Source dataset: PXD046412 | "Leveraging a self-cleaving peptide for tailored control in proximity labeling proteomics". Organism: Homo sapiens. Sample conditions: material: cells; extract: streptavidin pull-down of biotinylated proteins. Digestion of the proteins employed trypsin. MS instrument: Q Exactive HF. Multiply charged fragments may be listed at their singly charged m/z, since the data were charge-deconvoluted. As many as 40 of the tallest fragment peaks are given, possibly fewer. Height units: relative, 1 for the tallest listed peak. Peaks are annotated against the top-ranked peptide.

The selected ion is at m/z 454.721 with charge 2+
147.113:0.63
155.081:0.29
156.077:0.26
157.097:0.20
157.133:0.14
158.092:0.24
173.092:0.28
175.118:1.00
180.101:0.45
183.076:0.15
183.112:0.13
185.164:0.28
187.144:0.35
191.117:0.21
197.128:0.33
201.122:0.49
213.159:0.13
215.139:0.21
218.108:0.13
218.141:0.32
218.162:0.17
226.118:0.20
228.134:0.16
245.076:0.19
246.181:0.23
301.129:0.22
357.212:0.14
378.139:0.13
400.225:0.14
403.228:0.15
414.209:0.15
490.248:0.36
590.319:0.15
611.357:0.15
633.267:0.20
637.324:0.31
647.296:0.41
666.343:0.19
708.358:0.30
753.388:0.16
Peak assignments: {"147.11": "y1 +K", "246.18": "y2 +V", "490.25": "y4 +DE", "637.32": "y5 +F", "708.36": "y6 +A", "357.21": "y3-H2O", "183.08": "b2-H2O", "173.09": "a2"}
Proposed sequence: EAAFDEVK
Confidence in the match: 0.99
Not ruled out: none close
Modified residues: none
Explained intensity: 23%
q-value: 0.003
Protein: Lamina-associated polypeptide 2, isoform alpha (TMPO, P42166)
Protein's organism: Homo sapiens
Precursor neutral mass: 907.427 Da
Order not fixed by the main ion series: E1-A2, D5-E6